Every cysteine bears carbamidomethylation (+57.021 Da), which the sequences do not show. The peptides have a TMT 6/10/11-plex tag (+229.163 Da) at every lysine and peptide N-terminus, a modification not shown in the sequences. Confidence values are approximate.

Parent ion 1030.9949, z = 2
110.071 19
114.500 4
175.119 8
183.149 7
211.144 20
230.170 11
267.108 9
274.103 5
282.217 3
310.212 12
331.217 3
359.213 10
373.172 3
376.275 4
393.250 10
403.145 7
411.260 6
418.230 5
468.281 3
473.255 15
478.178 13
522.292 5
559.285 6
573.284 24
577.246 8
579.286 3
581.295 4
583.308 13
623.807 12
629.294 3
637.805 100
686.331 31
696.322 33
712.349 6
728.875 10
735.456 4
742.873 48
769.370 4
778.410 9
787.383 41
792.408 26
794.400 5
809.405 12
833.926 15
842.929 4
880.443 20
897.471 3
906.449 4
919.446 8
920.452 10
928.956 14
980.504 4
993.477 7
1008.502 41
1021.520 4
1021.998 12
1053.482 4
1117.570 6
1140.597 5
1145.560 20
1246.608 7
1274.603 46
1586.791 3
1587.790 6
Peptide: GMYDLAQHEPLVTGDEG [99%]
Cleavages seen: 14 of 16
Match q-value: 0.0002
Protein match: Uncharacterized protein (DQK91_07170, A0A6P1ZM83)
Species: Oceanidesulfovibrio marinus
Neutral mass: 2059.975 Da
What each peak is: immonium H 110.071; int PL-CO 183.149; int PL 211.144; cleaved tag 230.170; int HE 267.108; int TGD 274.103; int PLV 310.212; int VTGD 373.172; int TGDE 403.145; int PLVT 411.260; b2 418.230; int PLVTG 468.281; y5 478.178; b8++ 573.284; y6 577.246; b3 581.295; int PLVTGD 583.308; b9-NH3++ 629.294; b9++ 637.805; b10++ 686.331; b4 696.322; b11++ 742.873; y8-H2O 769.370; y8 787.383; b12++ 792.408; b5 809.405; b13-H2O++ 833.926; b13++ 842.929; b6 880.443; b15++ 928.956; a7 980.504; b16++ 993.477; b7 1008.502; y10 1053.482; a8 1117.570; b8 1145.560; a9 1246.608; b9 1274.603

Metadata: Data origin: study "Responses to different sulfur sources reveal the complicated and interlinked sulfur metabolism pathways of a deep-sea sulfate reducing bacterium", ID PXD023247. The sample material stems from Oceanidesulfovibrio marinus. Sample conditions: run type: fraction series; strain: CS1; material: cells. Digestion was done with trypsin. The peptide ions were fragmented by HCD; the mass spectrometer was Q Exactive Plus.